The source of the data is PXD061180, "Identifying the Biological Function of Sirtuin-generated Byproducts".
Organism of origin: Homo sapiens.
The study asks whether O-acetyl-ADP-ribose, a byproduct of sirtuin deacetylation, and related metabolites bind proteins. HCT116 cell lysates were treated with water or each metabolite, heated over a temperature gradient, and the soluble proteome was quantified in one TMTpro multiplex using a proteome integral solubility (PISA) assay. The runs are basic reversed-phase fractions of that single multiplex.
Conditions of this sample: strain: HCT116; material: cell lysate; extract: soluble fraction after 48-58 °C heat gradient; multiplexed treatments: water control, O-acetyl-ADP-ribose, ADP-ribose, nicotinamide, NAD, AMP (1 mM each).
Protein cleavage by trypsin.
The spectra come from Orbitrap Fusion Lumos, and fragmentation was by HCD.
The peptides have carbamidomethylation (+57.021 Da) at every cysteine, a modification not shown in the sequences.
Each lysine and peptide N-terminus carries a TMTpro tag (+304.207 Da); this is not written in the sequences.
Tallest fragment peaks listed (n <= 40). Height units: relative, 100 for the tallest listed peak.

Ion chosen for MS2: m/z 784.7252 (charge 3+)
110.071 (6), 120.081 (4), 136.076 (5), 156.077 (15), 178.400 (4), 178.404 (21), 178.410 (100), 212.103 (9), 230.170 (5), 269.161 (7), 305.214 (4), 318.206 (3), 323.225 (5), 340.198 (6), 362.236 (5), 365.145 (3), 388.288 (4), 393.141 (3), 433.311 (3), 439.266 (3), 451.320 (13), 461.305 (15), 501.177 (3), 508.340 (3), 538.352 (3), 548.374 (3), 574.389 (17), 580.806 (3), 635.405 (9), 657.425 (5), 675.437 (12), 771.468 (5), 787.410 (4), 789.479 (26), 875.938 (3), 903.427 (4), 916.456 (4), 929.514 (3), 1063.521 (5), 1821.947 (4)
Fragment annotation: immonium H 110.07, immonium F 120.08, immonium Y 136.08, y1 156.08, internal NP 212.10, y2 269.16, tag ion 305.21, y3 340.20, b1 362.24, a2 433.31, y4 439.27, b2 461.31, internal PNCE 501.18, b3 574.39, b4-H2O 657.43, b4 675.44, b5-H2O 771.47, y7 787.41, b5 789.48, y8 916.46, y9 1063.52
Ranked matches:
  GVLTNPNCEFEANYVAIH: confident, 99%
Mods: only the fixed ones | Precursor mass error: -0.1 ppm | Share of listed intensity explained: 45% | Termini: one end was not made by the enzyme